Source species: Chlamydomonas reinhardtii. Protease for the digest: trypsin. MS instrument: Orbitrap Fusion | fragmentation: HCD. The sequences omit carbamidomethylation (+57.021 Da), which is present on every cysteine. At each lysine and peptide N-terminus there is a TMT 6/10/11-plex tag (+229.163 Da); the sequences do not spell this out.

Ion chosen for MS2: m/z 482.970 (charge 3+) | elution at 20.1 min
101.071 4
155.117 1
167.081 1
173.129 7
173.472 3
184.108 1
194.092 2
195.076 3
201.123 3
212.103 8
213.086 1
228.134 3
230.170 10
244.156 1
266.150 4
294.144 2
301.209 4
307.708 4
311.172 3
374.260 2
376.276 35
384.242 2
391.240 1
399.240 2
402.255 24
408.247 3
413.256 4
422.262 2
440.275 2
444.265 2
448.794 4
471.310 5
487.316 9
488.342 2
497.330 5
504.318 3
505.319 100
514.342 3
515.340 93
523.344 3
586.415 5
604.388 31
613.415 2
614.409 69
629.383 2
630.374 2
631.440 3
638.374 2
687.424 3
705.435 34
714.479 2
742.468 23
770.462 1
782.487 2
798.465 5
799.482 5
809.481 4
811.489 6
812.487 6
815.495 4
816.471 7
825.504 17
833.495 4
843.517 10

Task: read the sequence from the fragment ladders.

From precursor m/z 482.970 and charge 3+, the neutral mass comes to 1445.888 Da.

Reading from the C-terminal end, the y series starts at water plus a proton (19.018):
y1 376.276: +357.258 = K(+229.16)
y2 505.319: +129.043 = E
y3 604.388: +99.069 = V
y4 705.435: +101.047 = T
y5 833.495: +128.060 = Q
Beyond the last y ion, up to the whole peptide (MH+): 613.40 = a gap, not read here

Series: b; read from: N-terminus; start: a proton (1.007):
b1 301.209: +300.202 = A with the terminal +229.16
b2 402.255: +101.046 = T
b3 515.340: +113.085 = L/I
b4 614.409: +99.069 = V
b5 742.468: +128.059 = Q
b6 843.517: +101.049 = T
The whole peptide (MH+ - H2O) lies 585.37 above the last b ion, matching a gap, not read here

Record: peptide ATIVQTVEK, matched; mass 1445.886 Da, calculated. Telling L from I takes more than these masses.

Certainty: 0.99
Peak identities: {"Imm-Q": 101.07, "TV-CO internal": 173.13, "TV internal": 201.12, "VQ internal": 228.13, "tag ion": 230.17, "y2-H2O++": 244.16, "b1": 301.21, "a2": 374.26, "y1": 376.28, "b2-H2O": 384.24, "b2": 402.26, "y5-H2O++": 408.25, "b3-H2O": 497.33, "y2": 505.32, "b3": 515.34, "a4": 586.42, "y3": 604.39, "b4": 614.41, "y4-H2O": 687.42, "y4": 705.44, "b5": 742.47, "y5-NH3": 816.47, "b6-H2O": 825.50, "y5": 833.50, "b6": 843.52}